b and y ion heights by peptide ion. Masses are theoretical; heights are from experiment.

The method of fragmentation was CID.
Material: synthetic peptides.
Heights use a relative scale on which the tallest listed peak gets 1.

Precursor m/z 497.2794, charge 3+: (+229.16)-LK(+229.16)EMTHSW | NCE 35
- m_z = 205.097 | h = 0.07 | ann = y1
- m_z = 292.129 | h = 0.18 | ann = y2
- m_z = 350.760 | h = 0.01 | ann = b2++
- m_z = 415.281 | h = 0.09 | ann = b3++
- m_z = 429.188 | h = 1.00 | ann = y3
- m_z = 480.801 | h = 0.06 | ann = b4++
- m_z = 531.325 | h = 0.15 | ann = b5++
- m_z = 574.292 | h = 0.01 | ann = y7++
- m_z = 599.855 | h = 0.48 | ann = b6++
- m_z = 643.371 | h = 0.27 | ann = b7++
- m_z = 661.276 | h = 0.01 | ann = y5

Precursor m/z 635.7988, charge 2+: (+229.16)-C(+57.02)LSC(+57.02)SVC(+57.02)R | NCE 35
- m_z = 335.150 | h = 0.04 | ann = y2
- m_z = 390.201 | h = 0.27 | ann = b1
- m_z = 434.218 | h = 0.04 | ann = y3
- m_z = 441.202 | h = 0.02 | ann = y7++
- m_z = 503.285 | h = 0.17 | ann = b2
- m_z = 521.250 | h = 0.09 | ann = y4
- m_z = 590.317 | h = 1.00 | ann = b3
- m_z = 681.281 | h = 0.09 | ann = y5
- m_z = 750.348 | h = 0.13 | ann = b4
- m_z = 768.313 | h = 0.31 | ann = y6
- m_z = 837.380 | h = 0.28 | ann = b5
- m_z = 881.397 | h = 0.36 | ann = y7
- m_z = 936.448 | h = 0.38 | ann = b6
- m_z = 1096.479 | h = 0.17 | ann = b7

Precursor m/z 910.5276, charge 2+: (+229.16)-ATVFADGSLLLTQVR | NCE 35
- m_z = 274.187 | h = 0.01 | ann = y2
- m_z = 301.207 | h = 0.09 | ann = b1
- m_z = 402.246 | h = 0.19 | ann = y3
- m_z = 501.323 | h = 0.23 | ann = b3
- m_z = 503.294 | h = 0.05 | ann = y4
- m_z = 586.835 | h = 0.01 | ann = y11++
- m_z = 616.378 | h = 0.08 | ann = y5
- m_z = 648.392 | h = 0.19 | ann = b4
- m_z = 719.429 | h = 0.12 | ann = b5
- m_z = 729.462 | h = 0.08 | ann = y6
- m_z = 760.428 | h = 0.01 | ann = y14++
- m_z = 834.456 | h = 0.75 | ann = b6
- m_z = 842.546 | h = 0.09 | ann = y7
- m_z = 891.477 | h = 0.04 | ann = b7
- m_z = 929.578 | h = 0.03 | ann = y8
- m_z = 978.509 | h = 0.07 | ann = b8
- m_z = 986.599 | h = 1.00 | ann = y9
- m_z = 1091.593 | h = 0.09 | ann = b9
- m_z = 1101.626 | h = 0.19 | ann = y10
- m_z = 1172.663 | h = 0.19 | ann = y11
- m_z = 1204.677 | h = 0.13 | ann = b10
- m_z = 1317.762 | h = 0.08 | ann = b11
- m_z = 1319.732 | h = 0.32 | ann = y12
- m_z = 1418.800 | h = 0.13 | ann = y13
- m_z = 1519.848 | h = 0.13 | ann = y14
- m_z = 1546.868 | h = 0.02 | ann = b13
- m_z = 1645.936 | h = 0.04 | ann = b14

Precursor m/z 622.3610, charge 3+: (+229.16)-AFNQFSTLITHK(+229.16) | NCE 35
- m_z = 257.171 | h = 0.26 | ann = y2++
- m_z = 301.207 | h = 0.04 | ann = b1
- m_z = 307.695 | h = 0.22 | ann = y3++
- m_z = 364.237 | h = 0.13 | ann = y4++
- m_z = 376.276 | h = 0.68 | ann = y1
- m_z = 420.779 | h = 0.06 | ann = y5++
- m_z = 448.276 | h = 0.08 | ann = b2
- m_z = 471.303 | h = 0.05 | ann = y6++
- m_z = 513.335 | h = 1.00 | ann = y2
- m_z = 514.819 | h = 0.27 | ann = y7++
- m_z = 562.319 | h = 0.06 | ann = b3
- m_z = 588.353 | h = 0.04 | ann = y8++
- m_z = 614.382 | h = 0.79 | ann = y3
- m_z = 652.382 | h = 0.01 | ann = y9++
- m_z = 690.377 | h = 0.59 | ann = b4
- m_z = 709.404 | h = 0.07 | ann = y10++
- m_z = 727.466 | h = 0.64 | ann = y4
- m_z = 745.404 | h = 0.14 | ann = b11++
- m_z = 782.938 | h = 0.04 | ann = y11++
- m_z = 837.446 | h = 0.23 | ann = b5
- m_z = 840.550 | h = 0.10 | ann = y5
- m_z = 924.478 | h = 0.12 | ann = b6
- m_z = 941.598 | h = 0.06 | ann = y6
- m_z = 1025.525 | h = 0.24 | ann = b7
- m_z = 1028.630 | h = 0.05 | ann = y7
- m_z = 1138.609 | h = 0.24 | ann = b8
- m_z = 1251.693 | h = 0.14 | ann = b9
- m_z = 1352.741 | h = 0.07 | ann = b10

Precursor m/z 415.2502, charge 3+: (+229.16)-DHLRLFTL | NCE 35
- m_z = 132.102 | h = 0.09 | ann = y1
- m_z = 233.150 | h = 0.10 | ann = y2
- m_z = 241.632 | h = 0.04 | ann = b2++
- m_z = 298.174 | h = 0.02 | ann = b3++
- m_z = 345.197 | h = 0.04 | ann = b1
- m_z = 376.224 | h = 0.08 | ann = b4++
- m_z = 380.218 | h = 0.01 | ann = y3
- m_z = 432.766 | h = 0.05 | ann = b5++
- m_z = 450.277 | h = 0.02 | ann = y7++
- m_z = 482.256 | h = 0.06 | ann = b2
- m_z = 493.302 | h = 0.01 | ann = y4
- m_z = 506.301 | h = 0.39 | ann = b6++
- m_z = 556.824 | h = 1.00 | ann = b7++
- m_z = 649.403 | h = 0.04 | ann = y5
- m_z = 762.487 | h = 0.02 | ann = y6

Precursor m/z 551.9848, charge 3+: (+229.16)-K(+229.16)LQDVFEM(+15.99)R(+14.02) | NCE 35
- m_z = 189.135 | h = 0.01 | ann = y1
- m_z = 294.218 | h = 0.02 | ann = b1++
- m_z = 336.170 | h = 0.13 | ann = y2
- m_z = 350.760 | h = 0.04 | ann = b2++
- m_z = 414.789 | h = 0.05 | ann = b3++
- m_z = 465.213 | h = 0.01 | ann = y3
- m_z = 472.302 | h = 0.35 | ann = b4++
- m_z = 521.837 | h = 0.09 | ann = b5++
- m_z = 587.428 | h = 0.01 | ann = b1
- m_z = 595.371 | h = 0.10 | ann = b6++
- m_z = 612.281 | h = 0.02 | ann = y4
- m_z = 659.892 | h = 1.00 | ann = b7++
- m_z = 711.349 | h = 0.09 | ann = y5
- m_z = 733.410 | h = 0.09 | ann = b8++
- m_z = 826.376 | h = 0.02 | ann = y6

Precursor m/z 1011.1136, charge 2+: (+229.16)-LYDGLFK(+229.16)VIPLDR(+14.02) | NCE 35
- m_z = 343.254 | h = 0.12 | ann = b1
- m_z = 506.318 | h = 0.08 | ann = b2
- m_z = 514.298 | h = 0.30 | ann = y4
- m_z = 542.358 | h = 0.03 | ann = y7++
- m_z = 615.892 | h = 0.04 | ann = y8++
- m_z = 621.345 | h = 1.00 | ann = b3
- m_z = 627.382 | h = 0.12 | ann = y5
- m_z = 648.392 | h = 0.13 | ann = b7++
- m_z = 672.434 | h = 0.03 | ann = y9++
- m_z = 678.366 | h = 0.08 | ann = b4
- m_z = 697.926 | h = 0.32 | ann = b8++
- m_z = 700.945 | h = 0.75 | ann = y10++
- m_z = 726.451 | h = 0.13 | ann = y6
- m_z = 754.468 | h = 0.50 | ann = b9++
- m_z = 758.458 | h = 0.07 | ann = y11++
- m_z = 791.450 | h = 0.17 | ann = b5
- m_z = 802.994 | h = 0.03 | ann = b10++
- m_z = 839.990 | h = 0.15 | ann = y12++
- m_z = 859.536 | h = 0.10 | ann = b11++
- m_z = 917.050 | h = 0.45 | ann = b12++
- m_z = 938.518 | h = 0.11 | ann = b6
- m_z = 1083.709 | h = 0.09 | ann = y7
- m_z = 1230.777 | h = 0.15 | ann = y8
- m_z = 1295.776 | h = 0.18 | ann = b7
- m_z = 1343.861 | h = 0.03 | ann = y9
- m_z = 1394.845 | h = 0.24 | ann = b8
- m_z = 1400.883 | h = 0.74 | ann = y10
- m_z = 1507.929 | h = 0.40 | ann = b9
- m_z = 1515.910 | h = 0.09 | ann = y11
- m_z = 1604.982 | h = 0.02 | ann = b10
- m_z = 1678.973 | h = 0.12 | ann = y12
- m_z = 1718.066 | h = 0.01 | ann = b11
- m_z = 1833.093 | h = 0.39 | ann = b12

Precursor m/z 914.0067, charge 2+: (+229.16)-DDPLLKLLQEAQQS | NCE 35
- m_z = 345.197 | h = 0.04 | ann = b1
- m_z = 362.167 | h = 0.01 | ann = y3
- m_z = 433.204 | h = 0.03 | ann = y4
- m_z = 512.816 | h = 0.02 | ann = b7++
- m_z = 557.277 | h = 0.01 | ann = b3
- m_z = 562.247 | h = 0.05 | ann = y5
- m_z = 569.358 | h = 0.09 | ann = b8++
- m_z = 633.387 | h = 0.13 | ann = b9++
- m_z = 635.872 | h = 0.01 | ann = y11++
- m_z = 684.398 | h = 0.04 | ann = y12++
- m_z = 690.305 | h = 0.09 | ann = y6
- m_z = 697.908 | h = 0.41 | ann = b10++
- m_z = 733.427 | h = 0.35 | ann = b11++
- m_z = 741.912 | h = 0.07 | ann = y13++
- m_z = 783.445 | h = 0.06 | ann = b5
- m_z = 797.456 | h = 0.61 | ann = b12++
- m_z = 803.389 | h = 0.03 | ann = y7
- m_z = 861.485 | h = 1.00 | ann = b13++
- m_z = 1024.624 | h = 0.09 | ann = b7
- m_z = 1137.708 | h = 0.20 | ann = b8
- m_z = 1265.767 | h = 0.17 | ann = b9
- m_z = 1394.809 | h = 0.09 | ann = b10
- m_z = 1465.846 | h = 0.15 | ann = b11
- m_z = 1482.816 | h = 0.02 | ann = y13
- m_z = 1593.905 | h = 0.08 | ann = b12

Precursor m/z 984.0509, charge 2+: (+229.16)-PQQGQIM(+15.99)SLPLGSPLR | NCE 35
- m_z = 739.446 | h = 1.00 | ann = y7
- m_z = 768.420 | h = 0.33 | ann = b5
- m_z = 881.504 | h = 0.33 | ann = b6
- m_z = 1228.656 | h = 0.33 | ann = b9

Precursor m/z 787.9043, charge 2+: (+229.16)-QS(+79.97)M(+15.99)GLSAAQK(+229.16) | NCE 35
- m_z = 358.229 | h = 0.34 | ann = b1
- m_z = 367.224 | h = 0.06 | ann = y5++
- m_z = 376.276 | h = 0.67 | ann = y1
- m_z = 504.334 | h = 0.34 | ann = y2
- m_z = 525.227 | h = 0.22 | ann = b2
- m_z = 575.371 | h = 0.43 | ann = y3
- m_z = 609.294 | h = 0.03 | ann = y9++
- m_z = 646.409 | h = 0.48 | ann = y4
- m_z = 672.263 | h = 0.23 | ann = b3
- m_z = 733.441 | h = 1.00 | ann = y5
- m_z = 842.368 | h = 0.48 | ann = b5
- m_z = 846.525 | h = 0.16 | ann = y6
- m_z = 903.546 | h = 0.34 | ann = y7
- m_z = 929.400 | h = 0.06 | ann = b6
- m_z = 1000.437 | h = 0.06 | ann = b7
- m_z = 1050.582 | h = 0.63 | ann = y8
- m_z = 1071.474 | h = 0.25 | ann = b8
- m_z = 1199.533 | h = 0.21 | ann = b9
- m_z = 1217.580 | h = 0.14 | ann = y9

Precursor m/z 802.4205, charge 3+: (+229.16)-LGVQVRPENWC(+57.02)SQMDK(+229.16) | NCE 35
- m_z = 343.254 | h = 0.08 | ann = b1
- m_z = 375.704 | h = 0.02 | ann = y4++
- m_z = 376.276 | h = 0.48 | ann = y1
- m_z = 400.276 | h = 0.04 | ann = b2
- m_z = 441.790 | h = 0.07 | ann = b6++
- m_z = 490.316 | h = 0.01 | ann = b7++
- m_z = 491.303 | h = 0.09 | ann = y2
- m_z = 499.344 | h = 0.10 | ann = b3
- m_z = 554.837 | h = 0.13 | ann = b8++
- m_z = 592.276 | h = 0.02 | ann = y7++
- m_z = 611.859 | h = 0.07 | ann = b9++
- m_z = 622.343 | h = 0.11 | ann = y3
- m_z = 627.403 | h = 0.09 | ann = b4
- m_z = 649.297 | h = 0.02 | ann = y8++
- m_z = 704.899 | h = 0.15 | ann = b10++
- m_z = 713.818 | h = 0.10 | ann = y9++
- m_z = 726.471 | h = 0.09 | ann = b5
- m_z = 750.402 | h = 0.10 | ann = y4
- m_z = 762.345 | h = 0.20 | ann = y10++
- m_z = 784.914 | h = 0.25 | ann = b11++
- m_z = 828.430 | h = 0.04 | ann = b12++
- m_z = 837.434 | h = 0.18 | ann = y5
- m_z = 840.395 | h = 0.08 | ann = y11++
- m_z = 882.572 | h = 0.09 | ann = b6
- m_z = 889.929 | h = 0.03 | ann = y12++
- m_z = 892.459 | h = 0.16 | ann = b13++
- m_z = 953.959 | h = 0.07 | ann = y13++
- m_z = 957.979 | h = 0.29 | ann = b14++
- m_z = 979.625 | h = 0.02 | ann = b7
- m_z = 997.464 | h = 0.04 | ann = y6
- m_z = 1003.493 | h = 0.04 | ann = y14++
- m_z = 1015.493 | h = 1.00 | ann = b15++
- m_z = 1032.004 | h = 0.36 | ann = y15++
- m_z = 1108.668 | h = 0.08 | ann = b8
- m_z = 1183.544 | h = 0.08 | ann = y7
- m_z = 1222.711 | h = 0.02 | ann = b9
- m_z = 1297.587 | h = 0.06 | ann = y8
- m_z = 1408.790 | h = 0.01 | ann = b10
- m_z = 1523.682 | h = 0.03 | ann = y10

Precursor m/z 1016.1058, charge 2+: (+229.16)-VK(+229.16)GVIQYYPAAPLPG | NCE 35
- m_z = 383.229 | h = 0.05 | ann = y4
- m_z = 454.266 | h = 0.02 | ann = y5
- m_z = 622.356 | h = 0.14 | ann = y7
- m_z = 623.900 | h = 0.25 | ann = b7++
- m_z = 686.497 | h = 0.02 | ann = b2
- m_z = 705.431 | h = 0.67 | ann = b8++
- m_z = 753.958 | h = 0.07 | ann = b9++
- m_z = 785.419 | h = 0.05 | ann = y8
- m_z = 789.476 | h = 0.39 | ann = b10++
- m_z = 824.995 | h = 1.00 | ann = b11++
- m_z = 842.586 | h = 0.04 | ann = b4
- m_z = 873.521 | h = 0.12 | ann = b12++
- m_z = 930.063 | h = 0.57 | ann = b13++
- m_z = 955.670 | h = 0.08 | ann = b5
- m_z = 978.590 | h = 0.01 | ann = b14++
- m_z = 1083.729 | h = 0.07 | ann = b6
- m_z = 1246.792 | h = 0.15 | ann = b7
- m_z = 1409.856 | h = 0.61 | ann = b8
- m_z = 1577.946 | h = 0.07 | ann = b10
- m_z = 1648.983 | h = 0.26 | ann = b11
- m_z = 1859.120 | h = 0.01 | ann = b13

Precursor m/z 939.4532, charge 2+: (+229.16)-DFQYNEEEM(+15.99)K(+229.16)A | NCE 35
- m_z = 345.197 | h = 0.33 | ann = b1
- m_z = 620.324 | h = 0.33 | ann = b3
- m_z = 783.387 | h = 0.33 | ann = b4
- m_z = 894.929 | h = 1.00 | ann = b10++
- m_z = 1026.473 | h = 0.33 | ann = b6
- m_z = 1155.516 | h = 0.33 | ann = b7
- m_z = 1284.558 | h = 0.33 | ann = b8

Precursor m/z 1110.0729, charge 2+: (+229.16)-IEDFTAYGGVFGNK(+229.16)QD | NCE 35
- m_z = 343.254 | h = 0.06 | ann = b1
- m_z = 472.297 | h = 0.21 | ann = b2
- m_z = 547.296 | h = 0.02 | ann = y8++
- m_z = 587.324 | h = 0.84 | ann = b3
- m_z = 619.361 | h = 0.11 | ann = y3
- m_z = 657.338 | h = 0.07 | ann = y10++
- m_z = 692.857 | h = 0.03 | ann = y11++
- m_z = 733.404 | h = 0.07 | ann = y4
- m_z = 734.392 | h = 0.18 | ann = b4
- m_z = 743.380 | h = 0.04 | ann = y12++
- m_z = 790.426 | h = 0.27 | ann = y5
- m_z = 816.915 | h = 0.06 | ann = y13++
- m_z = 835.440 | h = 0.31 | ann = b5
- m_z = 874.428 | h = 0.07 | ann = y14++
- m_z = 906.477 | h = 0.56 | ann = b6
- m_z = 937.494 | h = 0.44 | ann = y6
- m_z = 938.949 | h = 0.30 | ann = y15++
- m_z = 979.525 | h = 0.43 | ann = b14++
- m_z = 1036.562 | h = 0.14 | ann = y7
- m_z = 1043.554 | h = 1.00 | ann = b15++
- m_z = 1069.540 | h = 0.61 | ann = b7
- m_z = 1093.584 | h = 0.36 | ann = y8
- m_z = 1126.562 | h = 0.11 | ann = b8
- m_z = 1150.605 | h = 0.56 | ann = y9
- m_z = 1183.583 | h = 0.16 | ann = b9
- m_z = 1282.652 | h = 0.30 | ann = b10
- m_z = 1313.669 | h = 0.46 | ann = y10
- m_z = 1384.706 | h = 0.26 | ann = y11
- m_z = 1429.720 | h = 0.13 | ann = b11
- m_z = 1485.754 | h = 0.24 | ann = y12
- m_z = 1486.742 | h = 0.16 | ann = b12
- m_z = 1600.785 | h = 0.06 | ann = b13
- m_z = 1632.822 | h = 0.44 | ann = y13
- m_z = 1747.849 | h = 0.16 | ann = y14
- m_z = 1876.891 | h = 0.10 | ann = y15